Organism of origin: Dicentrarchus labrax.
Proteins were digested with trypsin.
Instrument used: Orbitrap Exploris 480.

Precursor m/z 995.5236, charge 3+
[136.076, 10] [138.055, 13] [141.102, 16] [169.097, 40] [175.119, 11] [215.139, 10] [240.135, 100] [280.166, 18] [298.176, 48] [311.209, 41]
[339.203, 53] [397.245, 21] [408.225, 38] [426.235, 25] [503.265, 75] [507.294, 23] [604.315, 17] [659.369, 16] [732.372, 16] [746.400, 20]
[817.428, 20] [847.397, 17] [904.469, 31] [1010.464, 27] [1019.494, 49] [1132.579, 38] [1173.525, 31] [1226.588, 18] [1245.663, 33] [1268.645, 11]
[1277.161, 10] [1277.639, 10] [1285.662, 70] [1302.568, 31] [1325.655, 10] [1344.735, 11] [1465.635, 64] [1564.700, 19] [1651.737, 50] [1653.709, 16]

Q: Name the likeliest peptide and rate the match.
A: LTTVPEENREVIMQVLLDSASPMQKR [99%]

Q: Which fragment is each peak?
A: y22^2 (1285.662), y9 (1019.494), b3-H2O (298.176), y10 (1132.579), y11 (1245.663), y8 (904.469), b4-H2O (397.245), y6 (746.400), y7 (817.428), y5 (659.369), y1 (175.119), y12 (1344.735), b11 (1268.645), b2 (215.139), b23^2 (1277.639)

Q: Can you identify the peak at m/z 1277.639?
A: The peak at m/z 1277.639 is b23^2: the first 23 residues (LTTVPEENREVIMQVLLDSASPM), charge 2+.

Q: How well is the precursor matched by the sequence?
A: With a calculated m/z of 995.5230, the error comes to +0.6 ppm.

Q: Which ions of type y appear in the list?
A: y1, y5, y6, y7, y8, y9, y10, y11, y12 and y22.